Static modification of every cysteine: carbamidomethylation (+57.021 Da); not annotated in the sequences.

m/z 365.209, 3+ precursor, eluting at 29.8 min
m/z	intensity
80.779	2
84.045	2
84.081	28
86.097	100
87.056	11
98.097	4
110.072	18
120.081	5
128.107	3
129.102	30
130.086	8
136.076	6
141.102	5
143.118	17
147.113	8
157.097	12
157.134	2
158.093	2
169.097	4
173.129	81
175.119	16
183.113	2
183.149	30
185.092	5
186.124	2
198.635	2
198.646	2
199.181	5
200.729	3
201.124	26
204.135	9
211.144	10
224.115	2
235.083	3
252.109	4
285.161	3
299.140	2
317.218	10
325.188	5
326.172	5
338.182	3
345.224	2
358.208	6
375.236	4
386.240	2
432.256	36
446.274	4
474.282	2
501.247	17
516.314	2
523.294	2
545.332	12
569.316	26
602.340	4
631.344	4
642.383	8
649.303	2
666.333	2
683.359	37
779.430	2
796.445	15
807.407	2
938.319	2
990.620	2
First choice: SLPLNHGLSR (confident, 99%)
Mods: none
Formula: C47H80N16O14
Calculated monoisotopic mass: 1092.6040 Da
Matched intensity: 63%
Cleavages seen: 7 of 9
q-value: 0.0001
Source protein: Lamin B receptor (ERG24) (A0A3Q0KKM9)
Residues: 94-103
Order not fixed by the main ion series: S1-L2, L8-S9
Marked peaks: 86.097 [immonium L/I]; 87.056 [immonium N]; 110.072 [immonium H]; 158.093 [y1-NH3]; 173.129 [a2]; 175.119 [y1]; 183.113 [b2-H2O]; 183.149 [int(LP-CO)]; 201.124 [b2]; 211.144 [int(LP)]; 224.115 [int(NH-CO)]; 252.109 [int(NH)]; 285.161 [y5^2+]; 325.188 [int(PLN)]; 358.208 [y3-NH3]; 375.236 [y3]; 432.256 [y4]; 569.316 [y5]; 666.333 [y6-NH3]; 683.359 [y6]; 796.445 [y7]

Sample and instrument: Sample source (organism): Schistosoma mansoni. The sample: material: esophageal fragment; time: adult, 45 days after mouse infection. Protease: trypsin.